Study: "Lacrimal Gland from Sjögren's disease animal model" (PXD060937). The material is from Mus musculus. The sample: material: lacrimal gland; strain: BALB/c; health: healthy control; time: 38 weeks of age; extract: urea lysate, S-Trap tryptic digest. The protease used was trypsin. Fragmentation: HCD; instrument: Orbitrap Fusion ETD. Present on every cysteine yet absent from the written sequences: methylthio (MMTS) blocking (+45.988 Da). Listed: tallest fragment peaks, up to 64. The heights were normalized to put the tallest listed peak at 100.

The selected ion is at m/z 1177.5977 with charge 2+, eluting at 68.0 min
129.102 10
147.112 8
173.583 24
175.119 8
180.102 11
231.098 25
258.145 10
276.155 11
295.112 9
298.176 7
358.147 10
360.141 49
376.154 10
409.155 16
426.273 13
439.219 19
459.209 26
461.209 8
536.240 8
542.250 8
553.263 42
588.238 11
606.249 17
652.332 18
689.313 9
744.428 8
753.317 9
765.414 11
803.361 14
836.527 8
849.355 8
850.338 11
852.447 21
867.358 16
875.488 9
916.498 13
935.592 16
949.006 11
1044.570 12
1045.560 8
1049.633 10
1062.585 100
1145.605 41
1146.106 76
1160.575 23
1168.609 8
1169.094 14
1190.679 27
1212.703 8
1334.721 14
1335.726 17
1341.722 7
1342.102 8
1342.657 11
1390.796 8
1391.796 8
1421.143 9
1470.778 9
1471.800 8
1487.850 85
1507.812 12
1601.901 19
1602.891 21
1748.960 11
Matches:
1. TEEVM[Oxidation]FNPSLKPLSLVNYEK - 0.99
Elemental formula: C106H168N24O34S
Explained intensity: 76%
Backbone bonds with an ion: 16 of 19
Neutral mass: 2353.181 Da
Interpreted peaks: y1+ 147.112 | y2+ 276.155 | y3+ 439.219 | y4+ 553.263 | y5+ 652.332 | y6+ 765.414 | y7+ 852.447 | y9+ 1062.585 | y10+ 1190.679 | y12+ 1390.796 | y13+ 1487.850 | y13++ 744.428 | y14+ 1601.901 | y15+ 1748.960 | b2+ 231.098 | b3+ 360.141 | b4+ 459.209 | b5+ 606.249 | b6+ 753.317 | b7+ 867.358 | y1-H2O+ 129.102 | y2-H2O+ 258.145 | y4-NH3+ 536.240 | y9-H2O+ 1044.570 | y9-NH3+ 1045.560 | b5-CH4SO+ 542.250 | b5-H2O+ 588.238 | b6-CH4SO+ 689.313 | b7-CH4SO+ 803.361 | prec-CH4SO++ 1145.605 | prec-NH3++ 1169.094 | int M[Oxidation]F 295.112 | int PSL 298.176 | int EVM[Oxidation]-H2O 358.147 | int EVM[Oxidation] 376.154 | int M[Oxidation]FN 409.155 | int PSLK 426.273 | prec-CH4SO++ isotope 1146.106 | y12+ isotope 1391.796 | y14+ isotope 1602.891